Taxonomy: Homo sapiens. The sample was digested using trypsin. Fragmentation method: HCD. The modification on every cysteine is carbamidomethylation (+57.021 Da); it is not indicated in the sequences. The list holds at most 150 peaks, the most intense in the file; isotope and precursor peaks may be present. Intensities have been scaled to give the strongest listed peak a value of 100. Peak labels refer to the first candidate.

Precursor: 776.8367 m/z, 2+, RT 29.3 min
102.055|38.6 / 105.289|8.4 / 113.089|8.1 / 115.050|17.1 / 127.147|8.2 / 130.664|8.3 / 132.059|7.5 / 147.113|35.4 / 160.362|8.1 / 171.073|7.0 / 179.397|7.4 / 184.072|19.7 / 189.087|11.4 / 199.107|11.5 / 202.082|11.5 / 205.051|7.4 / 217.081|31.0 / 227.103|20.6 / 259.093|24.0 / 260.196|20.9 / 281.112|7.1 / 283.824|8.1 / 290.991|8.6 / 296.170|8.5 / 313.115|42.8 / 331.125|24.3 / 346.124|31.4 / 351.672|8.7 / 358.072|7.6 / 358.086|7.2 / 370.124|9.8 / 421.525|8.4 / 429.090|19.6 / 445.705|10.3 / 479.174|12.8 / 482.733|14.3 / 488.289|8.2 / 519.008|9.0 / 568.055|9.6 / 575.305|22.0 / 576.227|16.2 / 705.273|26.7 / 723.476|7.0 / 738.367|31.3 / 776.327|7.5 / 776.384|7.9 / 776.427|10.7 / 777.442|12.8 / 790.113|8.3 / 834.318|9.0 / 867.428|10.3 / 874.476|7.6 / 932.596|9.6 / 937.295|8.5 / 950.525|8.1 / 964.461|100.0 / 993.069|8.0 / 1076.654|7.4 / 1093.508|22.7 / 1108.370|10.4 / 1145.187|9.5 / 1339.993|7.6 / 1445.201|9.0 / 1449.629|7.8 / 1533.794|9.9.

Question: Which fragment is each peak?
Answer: 964.46 -> y8 | 313.12 -> b3-18 | 102.06 -> immonium E | 147.11 -> y1 | 346.12 -> internal SEE | 738.37 -> y6 | 705.27 -> internal PEYGEE | 331.13 -> b3 | 1093.51 -> y9 | 575.31 -> y5 | 260.20 -> y2 | 184.07 -> b2-18 | 115.05 -> b1 | 576.23 -> internal PEYGE | 482.73 -> y8^2 | 479.17 -> internal EYGE | 202.08 -> b2

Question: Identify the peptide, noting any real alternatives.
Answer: [Carbamyl]-ASEEEPEYGEEIK
Certainty: 99%
Also possible: none

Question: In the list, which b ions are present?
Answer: b1, b2 and b3.

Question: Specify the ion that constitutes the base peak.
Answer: Assignment for m/z 964.461: y8, i.e. the last 8 residues (PEYGEEIK), charge 1+.

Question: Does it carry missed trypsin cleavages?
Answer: None present.

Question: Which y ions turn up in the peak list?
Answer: y1, y2, y5, y6, y8 and y9.